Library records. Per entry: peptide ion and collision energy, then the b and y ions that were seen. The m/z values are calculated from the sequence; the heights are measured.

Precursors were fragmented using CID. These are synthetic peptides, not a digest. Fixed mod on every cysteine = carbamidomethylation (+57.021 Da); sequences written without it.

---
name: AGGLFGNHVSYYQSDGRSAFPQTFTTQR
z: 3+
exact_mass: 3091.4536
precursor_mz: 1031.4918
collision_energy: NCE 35
mz: [446.240,489.754,505.273,652.341,720.373,741.344,748.884,753.389,754.363,806.397,827.368,849.913,853.432,881.448,905.419,913.943,940.464,948.935,978.500,984.453,995.474,1057.988,1077.006,1103.527,1106.514,1120.522,1125.569,1170.543,1196.606,1238.586,1266.590,1283.638,1294.601,1295.607,1324.118,1394.649,1395.649,1397.652,1454.194,1459.678,1482.705,1496.760,1596.708]
rel: [2,1,1,1,1,2,94,3,13,4,3,10,21,2,7,6,5,2,24,7,25,14,6,3,2,100,6,53,3,39,4,6,3,14,49,2,3,23,1,5,1,3,10]
label: ["b5","y8^2","y4","y5","y12^2","b14^2","y13^2","y6","b8","y14^2","b16^2","y15^2","b9","y7","b17^2","y16^2","b10","b18^2","y8","b19^2","y17^2","b20^2","y18^2","b11","b21^2","y19^2","y9","b22^2","y10","y21^2","b12","y11","b24^2","y22^2","y23^2","b13","b26^2","y24^2","y25^2","b27^2","y26^2","y13","b15"]

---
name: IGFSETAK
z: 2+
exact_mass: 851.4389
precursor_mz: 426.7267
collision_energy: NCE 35
mz: [147.113,171.113,218.150,318.181,319.198,341.674,405.213,448.240,534.256,535.272,682.341,706.341,739.362]
rel: [1,26,1,7,5,16,2,7,1,39,100,2,96]
label: ["y1","b2","y2","b3","y3","y6^2","b4","y4","b5","y5","y6","b7","y7"]

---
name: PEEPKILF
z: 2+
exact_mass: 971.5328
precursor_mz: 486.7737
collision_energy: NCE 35
mz: [166.086,227.103,279.170,347.692,356.145,373.726,392.254,404.234,438.247,453.198,520.349,581.293,617.402,694.377,746.445,807.461,875.487]
rel: [28,41,21,10,46,5,5,100,7,5,5,20,51,33,44,39,13]
label: ["y1","b2","y2","b6^2","b3","y6^2","y3","b7^2","y7^2","b4","y4","b5","y5","b6","y6","b7","y7"]